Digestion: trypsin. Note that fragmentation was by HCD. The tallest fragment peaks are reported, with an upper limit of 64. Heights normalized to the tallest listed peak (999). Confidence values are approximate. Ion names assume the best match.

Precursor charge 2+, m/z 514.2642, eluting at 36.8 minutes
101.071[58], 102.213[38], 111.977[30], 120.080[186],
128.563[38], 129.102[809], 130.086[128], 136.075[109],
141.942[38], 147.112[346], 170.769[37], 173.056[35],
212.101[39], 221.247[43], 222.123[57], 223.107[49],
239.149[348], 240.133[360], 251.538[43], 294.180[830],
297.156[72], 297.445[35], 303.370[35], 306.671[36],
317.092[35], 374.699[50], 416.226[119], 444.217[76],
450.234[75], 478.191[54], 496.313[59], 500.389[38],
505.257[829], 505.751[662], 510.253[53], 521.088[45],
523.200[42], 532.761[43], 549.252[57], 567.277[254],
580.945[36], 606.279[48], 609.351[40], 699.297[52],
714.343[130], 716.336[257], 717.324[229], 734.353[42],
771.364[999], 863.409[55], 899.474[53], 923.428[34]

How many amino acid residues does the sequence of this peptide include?
Peptide length = 9 residues.

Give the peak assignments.
a1 101.071
imm(F) 120.080
y1-H2O 129.102
y1-NH3 130.086
y1 147.112
b4-H2O²⁺ 222.123
b2-H2O 239.149
b2-NH3 240.133
y2 294.180
b3-NH3 297.156
y8²⁺ 450.234
parent-H2O²⁺ 505.257
parent-NH3²⁺ 505.751
y4 510.253
y5 567.277
y6 714.343
b7-H2O 716.336
b7-NH3 717.324
y7 771.364
b8-H2O 863.409

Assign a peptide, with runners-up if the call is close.
QKGFGTDFK (prob. 99%)

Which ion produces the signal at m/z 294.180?
At m/z 294.180 the ion is y2, which denotes the last 2 residues (FK), charge 1+.

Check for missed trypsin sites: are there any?
Yes; the enzyme missed 1, after K2.

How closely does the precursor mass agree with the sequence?
The m/z should be 514.2640 in theory, so the error is +0.4 ppm.